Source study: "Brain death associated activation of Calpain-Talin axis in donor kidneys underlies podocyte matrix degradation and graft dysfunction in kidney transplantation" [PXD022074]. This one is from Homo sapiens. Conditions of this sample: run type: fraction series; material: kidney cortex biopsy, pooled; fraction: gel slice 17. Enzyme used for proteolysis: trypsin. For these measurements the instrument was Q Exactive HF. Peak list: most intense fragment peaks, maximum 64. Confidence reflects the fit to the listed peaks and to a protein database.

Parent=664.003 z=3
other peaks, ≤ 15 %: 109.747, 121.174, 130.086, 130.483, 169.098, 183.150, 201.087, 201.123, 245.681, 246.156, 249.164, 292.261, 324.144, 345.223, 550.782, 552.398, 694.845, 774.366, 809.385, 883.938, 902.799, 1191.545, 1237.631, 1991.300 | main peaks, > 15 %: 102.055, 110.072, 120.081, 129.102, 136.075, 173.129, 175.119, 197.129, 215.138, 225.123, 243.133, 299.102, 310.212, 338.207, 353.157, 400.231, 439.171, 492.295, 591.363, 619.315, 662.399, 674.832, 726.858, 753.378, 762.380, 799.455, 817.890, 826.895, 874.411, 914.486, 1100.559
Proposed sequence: [Gln->pyro-Glu]-QLLEASQHWDHAVFVAR, secure
PTMs: cyclisation to pyroglutamate on the N-terminus | Formula: C91H132N26O25 | Calculated mass: 1988.9857 Da | Matched intensity: 80% | Bond coverage: 14 of 16 | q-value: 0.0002 | Species: Homo sapiens | Neutral mass: 1988.987 Da | Order not shown by the fragments: Q1-L2, S6-Q7
Identified fragments: y1 = 175.119 | y2 = 246.156 | y3 = 345.223 | y4 = 492.295 | y5 = 591.363 | y6 = 662.399 | y7 = 799.455 | y7++ = 400.231 | y8 = 914.486 | y9 = 1100.559 | y9++ = 550.782 | y10 = 1237.631 | y10++ = 619.315 | y12++ = 726.858 | y13++ = 762.380 | y14++ = 826.895 | b2 = 225.123 | b3 = 338.207 | b7 = 753.378 | b10 = 1191.545 | y11-NH3++ = 674.832 | y14-H2O++ = 817.890 | a2 = 197.129 | a3 = 310.212 | internal-EA = 201.087 | internal-LE-CO = 215.138 | internal-LE = 243.133 | internal-HW = 324.144 | internal-SQH = 353.157 | internal-HWD = 439.171 | E immonium = 102.055 | H immonium = 110.072 | F immonium = 120.081